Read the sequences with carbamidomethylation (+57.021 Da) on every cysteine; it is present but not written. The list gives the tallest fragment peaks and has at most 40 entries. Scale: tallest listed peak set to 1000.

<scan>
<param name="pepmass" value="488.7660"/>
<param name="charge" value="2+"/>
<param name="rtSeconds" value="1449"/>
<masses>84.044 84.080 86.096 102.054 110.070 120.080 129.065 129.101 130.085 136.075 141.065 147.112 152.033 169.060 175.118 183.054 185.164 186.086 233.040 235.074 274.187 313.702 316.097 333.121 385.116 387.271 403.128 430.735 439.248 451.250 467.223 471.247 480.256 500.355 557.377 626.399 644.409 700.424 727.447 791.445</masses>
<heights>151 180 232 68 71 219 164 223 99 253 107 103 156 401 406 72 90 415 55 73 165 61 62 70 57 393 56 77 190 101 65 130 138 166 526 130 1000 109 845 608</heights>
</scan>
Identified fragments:
| m/z | ion |
|---|---|
| 175.12 | y1 +R |
| 274.19 | y2 +V |
| 387.27 | y3 +L |
| 500.36 | y4 +I |
| 557.38 | y5 +G |
| 644.41 | y6 +S |
| 791.45 | y7 +M[+15.9949] |
| 186.09 | b2 +GQ |
| 333.12 | b3 +M[+15.9949] |
| 626.40 | y6-H2O |
| 313.70 | y6-H2O 2+ |
| 727.45 | y7-CH4SO |
| 451.25 | y8-H2O 2+ |
| 169.06 | b2-NH3 |
| 316.10 | b3-NH3 |
| 403.13 | b4-NH3 |
| 480.26 | precursor-NH3 2+ |
| 235.07 | int M[+15.9949]S |
| 84.04 | Q-NH3 immonium |
| 86.10 | L/I immonium |
Peptide: GQM[+15.9949]SGILVR, 0.99
Modified residues: oxidation on M3 | Calculated mass: 975.5172 Da | Explained intensity: 71% | Neutral mass: 975.517 Da

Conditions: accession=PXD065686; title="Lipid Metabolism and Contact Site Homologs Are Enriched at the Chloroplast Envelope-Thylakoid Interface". This sample is of Lathyrus oleraceus origin. Recorded for this sample: material: chloroplast membrane fraction; extract: sucrose gradient membrane fraction, in-gel tryptic digest. The protease used was trypsin. The instrument was Orbitrap Eclipse.